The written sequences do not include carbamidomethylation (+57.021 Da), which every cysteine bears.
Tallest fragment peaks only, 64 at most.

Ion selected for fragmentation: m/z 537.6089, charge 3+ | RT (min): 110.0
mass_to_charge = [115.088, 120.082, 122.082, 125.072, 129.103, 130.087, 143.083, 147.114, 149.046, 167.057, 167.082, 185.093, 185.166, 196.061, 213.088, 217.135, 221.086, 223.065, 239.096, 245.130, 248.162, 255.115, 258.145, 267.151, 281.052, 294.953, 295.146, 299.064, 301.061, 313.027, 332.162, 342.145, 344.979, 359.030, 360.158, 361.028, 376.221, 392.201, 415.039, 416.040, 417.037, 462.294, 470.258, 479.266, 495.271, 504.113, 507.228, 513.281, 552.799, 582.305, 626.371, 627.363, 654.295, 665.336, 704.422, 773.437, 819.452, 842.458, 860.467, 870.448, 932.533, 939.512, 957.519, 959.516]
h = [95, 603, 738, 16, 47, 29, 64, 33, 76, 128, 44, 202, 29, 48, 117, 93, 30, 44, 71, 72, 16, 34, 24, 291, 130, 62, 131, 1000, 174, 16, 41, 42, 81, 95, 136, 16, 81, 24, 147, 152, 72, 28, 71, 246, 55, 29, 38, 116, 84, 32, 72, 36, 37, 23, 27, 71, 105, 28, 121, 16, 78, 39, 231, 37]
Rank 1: DPFFFPSFIHTQK
Match confidence: 0.99
Also possible: -
PTMs: none
Matched intensity: 38%
Bond coverage: 10 of 12
Species: Ixodes scapularis
Observed mass: 1609.805 Da
Marked peaks:
120.08 F immonium
129.10 y1-H2O
130.09 y1-NH3
147.11 y1
185.09 a2
213.09 b2
258.15 y2-NH3
332.16 a3
342.15 b3-H2O
360.16 b3
376.22 y3
392.20 PFF internal
470.26 y8-H2O++
479.27 y8++
495.27 y4-H2O
507.23 b4
513.28 y4
552.80 y9++
582.31 PSFIH internal
626.37 y5
654.30 b5
773.44 y6
842.46 y7-H2O
860.47 y7
939.51 y8-H2O
957.52 y8

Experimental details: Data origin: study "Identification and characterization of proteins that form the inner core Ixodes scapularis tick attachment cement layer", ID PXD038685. Species listed for the study: Ixodes scapularis and Oryctolagus cuniculus. The study identifies proteins forming the inner core layer of Ixodes scapularis attachment cement, aiming to find targets whose disruption would prevent tick feeding. Cement was isolated by laser-capture microdissection from cryosections of rabbit skin biopsies at sites where adult female ticks had been attached for 6 h or 24 h, and proteins were identified by LC-MS/MS, with unfed tick mouthparts used for comparison. Sample conditions: extract: urea protein extract, trypsin digest. The sample was digested using trypsin. Instrument used: Q Exactive HF.